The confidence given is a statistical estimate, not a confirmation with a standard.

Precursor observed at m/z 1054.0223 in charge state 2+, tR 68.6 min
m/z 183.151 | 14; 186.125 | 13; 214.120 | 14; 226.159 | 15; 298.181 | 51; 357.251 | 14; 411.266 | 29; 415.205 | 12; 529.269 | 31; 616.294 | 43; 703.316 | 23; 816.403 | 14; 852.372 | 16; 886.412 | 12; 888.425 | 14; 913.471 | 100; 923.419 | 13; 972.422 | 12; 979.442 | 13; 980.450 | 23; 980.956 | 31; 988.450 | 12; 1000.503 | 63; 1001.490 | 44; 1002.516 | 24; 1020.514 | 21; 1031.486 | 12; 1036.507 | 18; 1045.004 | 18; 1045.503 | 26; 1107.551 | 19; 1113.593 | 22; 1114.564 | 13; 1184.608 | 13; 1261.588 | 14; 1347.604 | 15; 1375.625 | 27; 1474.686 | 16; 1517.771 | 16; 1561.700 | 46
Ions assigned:
1561.70  y13
980.96  b17^2
1375.63  y11
1045.50  parent-NH3^2
1045.00  parent-H2O^2
1474.69  y12
357.25  y3
888.43  y7
1261.59  y10
923.42  y16-NH3^2
415.21  b4-H2O
Peptide: FPTSISVNNC(cam)VC(cam)HFSPLK
How sure: 90%
Chemical formula: C93H143N25O27S2
Calculated mass: 2106.0027 Da
Explained intensity: 24%
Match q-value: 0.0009
Source protein: Proliferation-associated protein 2G4 (PA2G4, Q9UQ80)
Observed mass: 2106.030 Da
Residues whose order the peaks leave open: F1-I5, N9-V11, C12-S15, P16-L17

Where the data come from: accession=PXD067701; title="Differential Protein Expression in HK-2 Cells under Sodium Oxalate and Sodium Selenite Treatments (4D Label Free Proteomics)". Source organism: Homo sapiens. Conditions of this sample: strain: HK-2; material: cells. Digestion protease: trypsin. Run on Q Exactive, fragmented with HCD.